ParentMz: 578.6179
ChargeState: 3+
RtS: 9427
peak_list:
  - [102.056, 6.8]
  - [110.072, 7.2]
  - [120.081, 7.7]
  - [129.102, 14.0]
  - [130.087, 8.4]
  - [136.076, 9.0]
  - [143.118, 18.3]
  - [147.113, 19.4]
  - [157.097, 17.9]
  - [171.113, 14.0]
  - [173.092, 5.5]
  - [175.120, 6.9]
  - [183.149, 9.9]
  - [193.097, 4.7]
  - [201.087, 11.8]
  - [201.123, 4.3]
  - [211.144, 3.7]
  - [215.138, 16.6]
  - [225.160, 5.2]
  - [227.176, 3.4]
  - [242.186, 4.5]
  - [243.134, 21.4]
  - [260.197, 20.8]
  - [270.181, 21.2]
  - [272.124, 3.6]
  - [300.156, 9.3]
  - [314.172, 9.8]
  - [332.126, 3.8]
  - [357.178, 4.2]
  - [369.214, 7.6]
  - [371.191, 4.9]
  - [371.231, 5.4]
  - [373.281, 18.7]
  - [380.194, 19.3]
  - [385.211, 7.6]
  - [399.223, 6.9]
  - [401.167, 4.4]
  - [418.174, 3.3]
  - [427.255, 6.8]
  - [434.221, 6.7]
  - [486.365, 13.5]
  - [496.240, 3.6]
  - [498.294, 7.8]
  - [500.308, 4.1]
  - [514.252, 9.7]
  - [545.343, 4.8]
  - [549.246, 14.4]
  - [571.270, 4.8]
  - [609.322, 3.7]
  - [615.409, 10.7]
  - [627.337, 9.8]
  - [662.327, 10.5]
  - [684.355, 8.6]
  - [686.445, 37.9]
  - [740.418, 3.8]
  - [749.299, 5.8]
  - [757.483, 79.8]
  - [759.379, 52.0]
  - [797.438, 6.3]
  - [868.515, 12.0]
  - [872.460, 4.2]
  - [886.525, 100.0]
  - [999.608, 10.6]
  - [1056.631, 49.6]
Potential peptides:
  AEMIC(+57.02)SGILPIDQMR (confidence 99%)
Formula: C72H124N20O23S3 | Precursor mass error: +0.5 ppm | Order not fixed by the main ion series: A1-E2, I4-G7, Q13-M14
What each peak is:
  759.38 y6
  380.19 y6++
  549.25 y4
  201.09 b2
  662.33 y5
  175.12 y1
  102.06 imm(E)
  434.22 y3
  749.30 b7
  173.09 a2
  371.19 y6-H2O++
  872.46 y7
  332.13 b3
Another precursor seems to contribute: VGIEAAEILLK, 2+, precursor 578.35. Ions: y1 147.11, b2 157.10, y2 260.20, b3 270.18, y3 373.28, b4 399.22, y4 486.37, y5 615.41, y6 686.45, y7 757.48, y8 886.53, y9 999.61, y10 1056.63

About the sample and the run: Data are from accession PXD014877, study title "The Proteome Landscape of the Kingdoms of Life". Sample conditions: organism: Gallus gallus; fraction: high-pH fraction 7. Proteins were subjected to digestion with trypsin. How were the spectra acquired? On Q Exactive, using HCD.